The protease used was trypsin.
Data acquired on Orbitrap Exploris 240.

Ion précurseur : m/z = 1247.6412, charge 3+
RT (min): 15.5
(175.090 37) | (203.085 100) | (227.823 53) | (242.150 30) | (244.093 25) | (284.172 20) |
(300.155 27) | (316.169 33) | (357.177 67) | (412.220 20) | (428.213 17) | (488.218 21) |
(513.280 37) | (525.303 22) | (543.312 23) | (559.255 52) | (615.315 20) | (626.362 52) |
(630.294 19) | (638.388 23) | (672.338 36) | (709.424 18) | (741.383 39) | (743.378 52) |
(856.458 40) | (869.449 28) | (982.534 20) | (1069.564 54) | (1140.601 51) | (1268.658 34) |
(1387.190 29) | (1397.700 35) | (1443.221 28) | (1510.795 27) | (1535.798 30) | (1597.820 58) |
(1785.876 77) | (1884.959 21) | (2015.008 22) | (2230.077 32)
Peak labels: [(284.172, "y2"), (513.280, "y5"), (626.362, "y6"), (741.383, "y7"), (869.449, "y8"), (982.534, "y9"), (1069.564, "y10"), (1140.601, "y11"), (1268.658, "y12"), (1397.700, "y13"), (1510.795, "y14"), (1597.820, "y15"), (1785.876, "y17"), (1884.959, "y18"), (2230.077, "y21"), (1443.221, "y28²⁺"), (203.085, "b2"), (316.169, "b3"), (559.255, "b5"), (672.338, "b6"), (743.378, "b7"), (856.458, "b8"), (175.090, "a2"), (242.150, "internal LQ"), (244.093, "internal QD"), (300.155, "internal DIA"), (357.177, "internal LQD"), (428.213, "internal QDIA"), (488.218, "internal MLQD")]
Potential peptides:
1) AMLQDIAILTGATVISEEVGMSLEQASLQDLGTAHK: 0.99
Monoisotopic mass: 3739.9012 Da | Error: +0.1 ppm | Backbone bonds with an ion: 21 of 35 | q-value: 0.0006 | Observed mass: 3739.902 Da | Stretches of unproven order: A1-M2, Q4-D5, L9-I15, S16-E18, G20-M21, G32-A34, H35-K36